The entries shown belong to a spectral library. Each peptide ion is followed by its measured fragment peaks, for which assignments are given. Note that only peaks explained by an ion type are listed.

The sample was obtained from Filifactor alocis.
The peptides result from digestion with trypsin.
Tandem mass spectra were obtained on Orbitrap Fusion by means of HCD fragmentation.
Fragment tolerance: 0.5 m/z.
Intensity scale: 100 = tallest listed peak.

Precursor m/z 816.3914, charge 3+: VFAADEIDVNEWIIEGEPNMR
mz 158.97 intens 65 imm. W
mz 175.09 intens 8 y1
mz 219.17 intens 17 a2
mz 247.03 intens 15 b2
mz 300.14 intens 7 b3-H2O
mz 318.11 intens 10 b3
mz 389.24 intens 7 b4
mz 486.23 intens 10 b5-H2O
mz 500.21 intens 5 y4-NH3
mz 517.26 intens 64 y4
mz 518.23 intens 14 y4 M+1
mz 615.19 intens 5 b6-H2O
mz 633.14 intens 9 b6
mz 646.26 intens 9 y5
mz 703.22 intens 96 y6
mz 704.28 intens 27 y6 M+1
mz 746.34 intens 9 b7
mz 832.26 intens 76 y7
mz 833.31 intens 26 y7 M+1
mz 843.33 intens 5 b8-H2O
mz 861.35 intens 14 b8
mz 945.35 intens 100 y8
mz 946.35 intens 36 y8 M+1
mz 960.32 intens 15 b9
mz 961.45 intens 9 b9 M+1
mz 1058.43 intens 28 y9
mz 1059.35 intens 9 y9 M+1
mz 1074.42 intens 7 b10
mz 1186.42 intens 7 b11-NH3
mz 1203.44 intens 52 b11
mz 1204.47 intens 18 b11 M+1
mz 1244.57 intens 10 y10
mz 1245.48 intens 9 y10 M+1
mz 1389.46 intens 10 b12
Match confidence: 0.99

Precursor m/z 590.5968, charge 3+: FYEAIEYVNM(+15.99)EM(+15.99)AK
mz 147.03 intens 9 y1
mz 201.08 intens 15 y2-NH3
mz 283.13 intens 56 a2
mz 311.09 intens 19 b2
mz 427.62 intens 9 y7++
mz 440.06 intens 10 b3
mz 494.15 intens 25 y4
mz 495.14 intens 10 y4 M+1
mz 511.27 intens 33 b4
mz 512.22 intens 8 b4 M+1
mz 596.22 intens 14 a5
mz 624.25 intens 8 b5
mz 641.15 intens 21 y5
mz 753.33 intens 23 b6
mz 755.27 intens 100 y6
mz 756.21 intens 45 y6 M+1
mz 854.29 intens 25 y7
mz 855.29 intens 11 y7 M+1
Match confidence: 0.99

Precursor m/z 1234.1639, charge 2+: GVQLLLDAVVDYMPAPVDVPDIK
mz 260.05 intens 25 y2
mz 285.09 intens 34 b3
mz 375.16 intens 9 y3
mz 398.14 intens 28 b4
mz 399.29 intens 9 b4 M+1
mz 472.27 intens 88 y4
mz 473.25 intens 24 y4 M+1
mz 483.31 intens 11 a5
mz 511.32 intens 25 b5
mz 571.30 intens 36 y5
mz 572.22 intens 8 y5 M+1
mz 596.35 intens 10 a6
mz 607.48 intens 8 b6-NH3
mz 624.29 intens 24 b6
mz 625.25 intens 11 b6 M+1
mz 686.39 intens 18 y6
mz 721.32 intens 10 b7-H2O
mz 782.41 intens 12 a8
mz 792.42 intens 11 b8-H2O
mz 793.37 intens 15 b8-NH3
mz 794.29 intens 8 b8-NH3 M+1
mz 810.40 intens 41 b8
mz 811.46 intens 14 b8 M+1
mz 882.46 intens 43 y8
mz 883.48 intens 24 y8 M+1
mz 909.49 intens 38 b9
mz 910.49 intens 19 b9 M+1
mz 953.51 intens 9 y9
mz 1008.43 intens 7 b10
mz 1050.47 intens 100 y10
mz 1051.41 intens 63 y10 M+1
mz 1181.45 intens 34 y11
mz 1182.58 intens 22 y11 M+1
mz 1344.65 intens 16 y12
mz 1459.59 intens 21 y13
mz 1558.74 intens 17 y14
mz 1559.58 intens 16 y14 M+1
mz 1657.75 intens 15 y15
mz 1658.78 intens 8 y15 M+1
Match confidence: 0.99

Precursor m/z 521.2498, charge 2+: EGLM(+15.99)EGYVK
mz 147.10 intens 79 y1
mz 159.03 intens 29 a2
mz 187.05 intens 100 b2
mz 246.10 intens 33 y2
mz 428.21 intens 60 y7++
mz 456.81 intens 21 y8++
mz 466.32 intens 59 y4
mz 595.14 intens 78 y5
mz 742.30 intens 58 y6
Match confidence: 0.99

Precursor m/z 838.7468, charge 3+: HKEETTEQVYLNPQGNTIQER
mz 266.25 intens 6 b2
mz 432.11 intens 11 y3
mz 492.35 intens 21 b8++
mz 521.86 intens 72 y9++
mz 524.10 intens 8 b4
mz 541.85 intens 32 b9++
mz 578.71 intens 13 y10++
mz 614.41 intens 7 b10-H2O++
mz 623.40 intens 22 b10++
mz 646.26 intens 7 y5
mz 679.81 intens 6 b11++
mz 736.71 intens 14 b12++
mz 817.36 intens 28 y7
mz 855.39 intens 7 b7
mz 945.30 intens 13 y8
mz 983.39 intens 13 b8
mz 1025.36 intens 7 y9-NH3
mz 1042.41 intens 100 y9
mz 1043.39 intens 39 y9 M+1
mz 1082.31 intens 15 b9
mz 1156.43 intens 41 y10
mz 1157.46 intens 13 y10 M+1
mz 1245.39 intens 9 b10
mz 1246.46 intens 6 b10 M+1
mz 1269.53 intens 13 y11
mz 1270.53 intens 8 y11 M+1
mz 1432.68 intens 6 y12
mz 1433.48 intens 6 y12 M+1
mz 1472.54 intens 17 b12
mz 1473.59 intens 12 b12 M+1
Match confidence: 0.99